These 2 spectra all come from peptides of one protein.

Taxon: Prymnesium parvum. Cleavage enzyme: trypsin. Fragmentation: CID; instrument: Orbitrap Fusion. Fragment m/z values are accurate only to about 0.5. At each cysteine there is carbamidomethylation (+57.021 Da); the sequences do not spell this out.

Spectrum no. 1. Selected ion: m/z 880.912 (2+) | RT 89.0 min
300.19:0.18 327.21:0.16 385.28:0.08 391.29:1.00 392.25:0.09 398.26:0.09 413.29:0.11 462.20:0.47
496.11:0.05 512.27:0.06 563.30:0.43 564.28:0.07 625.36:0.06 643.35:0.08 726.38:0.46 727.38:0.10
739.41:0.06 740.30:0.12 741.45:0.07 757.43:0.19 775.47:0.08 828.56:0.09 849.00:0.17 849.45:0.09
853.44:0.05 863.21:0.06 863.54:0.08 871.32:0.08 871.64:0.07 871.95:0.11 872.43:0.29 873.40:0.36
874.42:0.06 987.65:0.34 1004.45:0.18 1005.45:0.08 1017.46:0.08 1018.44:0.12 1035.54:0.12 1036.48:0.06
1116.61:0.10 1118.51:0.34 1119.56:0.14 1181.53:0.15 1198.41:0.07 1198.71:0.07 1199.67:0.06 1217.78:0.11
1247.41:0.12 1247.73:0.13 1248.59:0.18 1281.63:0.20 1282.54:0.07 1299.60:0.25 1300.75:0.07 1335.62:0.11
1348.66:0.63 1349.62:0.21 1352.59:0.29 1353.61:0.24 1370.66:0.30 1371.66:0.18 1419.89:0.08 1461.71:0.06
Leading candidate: IGEITENMFYTAPM[Oxidation]K
Confidence: 99%
Next best: -
Peak identities: 300.19: b3, 385.28: a4, 391.29: y3, 392.25: y3 isotope, 413.29: b4, 462.20: y4, 563.30: y5, 564.28: y5 isotope, 625.36: b6-H2O, 643.35: b6, 726.38: y6, 727.38: y6 isotope, 739.41: b7-H2O, 740.30: b7-NH3, 741.45: b7-NH3 isotope, 757.43: b7, 871.32: b8-NH3, 871.95: p-H2O^2, 873.40: y7, 874.42: y7 isotope, 1004.45: y8, 1005.45: y8 isotope, 1017.46: b9-H2O, 1018.44: b9-NH3, 1035.54: b9, 1036.48: b9 isotope, 1118.51: y9, 1119.56: y9 isotope, 1181.53: b10-NH3, 1198.71: b10, 1199.67: b10 isotope, 1281.63: b11-H2O, 1299.60: b11, 1300.75: b11 isotope, 1348.66: y11, 1349.62: y11 isotope, 1352.59: b12-H2O, 1370.66: b12, 1371.66: b12 isotope, 1461.71: y12

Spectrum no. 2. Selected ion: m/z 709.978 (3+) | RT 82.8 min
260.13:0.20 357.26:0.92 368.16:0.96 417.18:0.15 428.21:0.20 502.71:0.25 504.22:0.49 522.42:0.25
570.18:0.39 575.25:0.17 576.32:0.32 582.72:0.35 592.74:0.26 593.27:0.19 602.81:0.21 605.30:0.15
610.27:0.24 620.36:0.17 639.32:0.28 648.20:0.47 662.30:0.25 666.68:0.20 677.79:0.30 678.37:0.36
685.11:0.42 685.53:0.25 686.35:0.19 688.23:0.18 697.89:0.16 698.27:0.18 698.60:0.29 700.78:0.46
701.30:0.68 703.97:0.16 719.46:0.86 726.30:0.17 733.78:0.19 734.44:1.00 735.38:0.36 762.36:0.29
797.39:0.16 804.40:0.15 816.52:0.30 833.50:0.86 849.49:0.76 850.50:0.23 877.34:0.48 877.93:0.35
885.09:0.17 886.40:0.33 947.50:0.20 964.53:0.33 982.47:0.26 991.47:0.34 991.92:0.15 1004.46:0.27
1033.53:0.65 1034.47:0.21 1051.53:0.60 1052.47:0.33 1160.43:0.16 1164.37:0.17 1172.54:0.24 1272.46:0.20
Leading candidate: CVHELSYDCMNGGTFPLK
Confidence: 99%
Next best: -
Peak identities: 260.13: b2 or y2, 357.26: y3, 502.71: b8^2, 504.22: y4, 582.72: b9^2, 605.30: y5, 620.36: y11^2, 639.32: b5, 648.20: b10^2, 662.30: y6, 703.97: p-H2O^3, 719.46: y7, 726.30: b6, 733.78: b12^2, 762.36: b13^2, 833.50: y8, 877.34: b15-H2O^2, 886.40: b15^2, 947.50: y9-NH3, 964.53: y9, 982.47: b17-H2O^2, 991.47: b17^2, 1004.46: b8, 1164.37: b9

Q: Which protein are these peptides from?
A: Uncharacterized protein (AB1Y20_020492, A0AB34JZH5).

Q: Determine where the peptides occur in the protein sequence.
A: CVHELSYDCMNGGTFPLK (141-158), IGEITENMFYTAPMK (197-211).

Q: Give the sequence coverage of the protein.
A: Together they cover 33 out of 333 residues (10%).